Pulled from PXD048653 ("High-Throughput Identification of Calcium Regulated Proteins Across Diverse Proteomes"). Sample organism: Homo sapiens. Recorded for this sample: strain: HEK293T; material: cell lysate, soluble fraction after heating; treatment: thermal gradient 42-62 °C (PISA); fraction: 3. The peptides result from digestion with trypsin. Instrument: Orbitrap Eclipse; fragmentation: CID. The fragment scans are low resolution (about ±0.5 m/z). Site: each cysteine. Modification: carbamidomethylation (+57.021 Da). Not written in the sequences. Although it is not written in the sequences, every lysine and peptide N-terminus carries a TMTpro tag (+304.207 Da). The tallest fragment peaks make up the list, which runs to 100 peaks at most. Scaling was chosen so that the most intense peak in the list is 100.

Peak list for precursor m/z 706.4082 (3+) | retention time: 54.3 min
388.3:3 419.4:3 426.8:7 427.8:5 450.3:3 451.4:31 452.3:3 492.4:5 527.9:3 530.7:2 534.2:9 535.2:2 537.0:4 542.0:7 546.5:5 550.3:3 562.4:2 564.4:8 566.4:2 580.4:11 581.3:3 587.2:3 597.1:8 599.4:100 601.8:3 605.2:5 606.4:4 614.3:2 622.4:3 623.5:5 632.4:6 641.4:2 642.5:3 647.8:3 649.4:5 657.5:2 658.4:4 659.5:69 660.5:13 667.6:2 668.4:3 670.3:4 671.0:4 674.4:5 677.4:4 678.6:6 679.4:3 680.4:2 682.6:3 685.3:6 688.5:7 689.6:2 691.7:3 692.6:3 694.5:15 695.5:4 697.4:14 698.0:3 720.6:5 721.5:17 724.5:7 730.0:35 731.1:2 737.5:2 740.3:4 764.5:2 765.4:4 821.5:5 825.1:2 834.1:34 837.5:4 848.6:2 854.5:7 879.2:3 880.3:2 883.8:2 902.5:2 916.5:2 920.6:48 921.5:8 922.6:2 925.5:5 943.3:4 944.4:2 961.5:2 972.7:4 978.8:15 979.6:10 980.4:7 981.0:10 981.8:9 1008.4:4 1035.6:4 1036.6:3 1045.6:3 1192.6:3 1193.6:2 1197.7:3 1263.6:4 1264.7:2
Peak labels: 451.4 -> y1, 566.4 -> y2, 623.5 -> y3, 724.5 -> y4, 920.6 -> y6, 1035.6 -> y7, 1197.7 -> b5, 599.4 -> b5 2+, 697.4 -> b7 2+, 834.1 -> b10 2+, 452.3 -> y1 M+1, 921.5 -> y6 M+1, 1036.6 -> y7 M+1
Likeliest peptide: KDMVDPVTGDK
ID confidence: 0.99
Modifications: only the fixed ones | Elemental formula: C74[13C]21H160N16[15N]6O28S | Theoretical neutral mass: 2116.2020 Da | Error: +0.4 ppm | Intensity explained: 35% | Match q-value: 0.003 | Protein match: Nitric oxide synthase-interacting protein (NOSIP, Q9Y314) | Taxon: Homo sapiens | Measured neutral mass: 2116.203 Da